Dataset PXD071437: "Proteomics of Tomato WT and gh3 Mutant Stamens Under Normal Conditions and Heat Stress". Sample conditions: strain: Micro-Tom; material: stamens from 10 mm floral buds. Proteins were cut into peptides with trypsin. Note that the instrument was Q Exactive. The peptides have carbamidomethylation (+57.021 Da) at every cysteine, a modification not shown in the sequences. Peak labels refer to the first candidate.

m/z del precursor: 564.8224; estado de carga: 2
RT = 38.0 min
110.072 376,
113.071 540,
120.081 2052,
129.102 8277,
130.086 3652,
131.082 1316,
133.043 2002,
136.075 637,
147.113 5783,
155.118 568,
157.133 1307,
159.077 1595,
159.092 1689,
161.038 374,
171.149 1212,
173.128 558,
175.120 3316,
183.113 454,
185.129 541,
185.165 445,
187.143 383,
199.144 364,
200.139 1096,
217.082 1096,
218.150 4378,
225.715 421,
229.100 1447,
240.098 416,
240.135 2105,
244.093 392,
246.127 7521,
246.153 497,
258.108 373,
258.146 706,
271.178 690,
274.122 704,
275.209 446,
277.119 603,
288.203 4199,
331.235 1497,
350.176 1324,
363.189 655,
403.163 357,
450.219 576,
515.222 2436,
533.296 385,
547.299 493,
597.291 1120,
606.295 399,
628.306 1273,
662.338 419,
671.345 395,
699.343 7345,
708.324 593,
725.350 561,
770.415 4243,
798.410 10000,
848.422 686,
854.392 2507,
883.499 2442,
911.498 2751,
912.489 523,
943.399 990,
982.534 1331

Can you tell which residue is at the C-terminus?
K, lysine.

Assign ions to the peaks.
y1-H2O	129.102
y1-NH3	130.086
y1	147.113
internal-IA-CO	157.133
internal-IA	185.129
y2-H2O	200.139
y2	218.150
y3	331.235
b7^2+	350.176
b5	515.222
b6	628.306
a7	671.345
b7	699.343
a8	770.415
b8	798.410
a9	883.499
b9	911.498
b10	982.534

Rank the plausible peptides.
ARDGDIAVIAK - confident, 99%

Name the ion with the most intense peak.
Peak at m/z 798.410, assigned b8: the first 8 residues (ARDGDIAV), charge 1+.

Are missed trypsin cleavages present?
Total missed: 1 (after R2).

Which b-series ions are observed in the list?
b5, b6, b7, b8, b9 and b10.

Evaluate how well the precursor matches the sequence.
Compared with the calculated m/z (564.8222), the error amounts to +0.3 ppm.